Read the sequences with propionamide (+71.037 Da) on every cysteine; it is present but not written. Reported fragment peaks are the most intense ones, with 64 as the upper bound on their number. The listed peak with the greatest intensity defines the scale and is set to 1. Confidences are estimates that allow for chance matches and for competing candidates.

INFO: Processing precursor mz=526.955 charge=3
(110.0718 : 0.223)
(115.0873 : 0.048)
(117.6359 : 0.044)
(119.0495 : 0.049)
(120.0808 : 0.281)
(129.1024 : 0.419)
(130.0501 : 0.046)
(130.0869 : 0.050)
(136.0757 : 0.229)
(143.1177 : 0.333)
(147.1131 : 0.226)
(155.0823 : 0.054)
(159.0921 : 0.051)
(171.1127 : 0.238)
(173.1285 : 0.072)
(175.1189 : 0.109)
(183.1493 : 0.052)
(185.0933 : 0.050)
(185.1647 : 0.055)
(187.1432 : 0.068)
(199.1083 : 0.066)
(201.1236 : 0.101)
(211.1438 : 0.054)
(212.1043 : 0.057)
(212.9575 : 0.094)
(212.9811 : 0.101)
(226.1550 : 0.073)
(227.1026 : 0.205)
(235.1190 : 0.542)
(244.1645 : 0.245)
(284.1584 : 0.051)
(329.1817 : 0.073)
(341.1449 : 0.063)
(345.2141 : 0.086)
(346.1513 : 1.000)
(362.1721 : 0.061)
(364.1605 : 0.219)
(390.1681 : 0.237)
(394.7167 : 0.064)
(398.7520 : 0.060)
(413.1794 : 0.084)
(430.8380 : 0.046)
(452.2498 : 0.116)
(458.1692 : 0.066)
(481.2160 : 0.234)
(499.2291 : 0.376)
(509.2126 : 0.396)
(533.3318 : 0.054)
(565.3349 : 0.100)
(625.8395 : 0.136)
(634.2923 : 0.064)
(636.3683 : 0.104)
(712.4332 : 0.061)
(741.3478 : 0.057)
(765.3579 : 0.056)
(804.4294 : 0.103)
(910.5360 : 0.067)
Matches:
* GLGTPGGEGGPIQLTPK (prob. 0.90)
PTMs: none; Formula: C69H115N19O23; Monoisotopic mass: 1577.8413 Da; Backbone bonds with an ion: 7 of 16; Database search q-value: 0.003; Source protein: Rho guanine nucleotide exchange factor 16 (ARHGEF16, A0AAF6DLE6); Organism: Bos taurus
Ions assigned:
mz,ion
129.1024,y1-H2O
130.0869,y1-NH3
143.1177,a2
147.1131,y1
171.1127,b2
226.1550,y2-H2O
244.1645,y2
329.1817,b4
345.2141,y3
398.7520,y7 2+
625.8395,y13 2+
765.3579,b10-H2O
910.5360,y9

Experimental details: The sample originates from Bos taurus. Conditions of this sample: strain: German Holstein; material: kidney cortex and medulla; medium: total mixed ration, 15% crude protein. The proteins underwent trypsin digestion. Mass spectrometer: Q Exactive HF.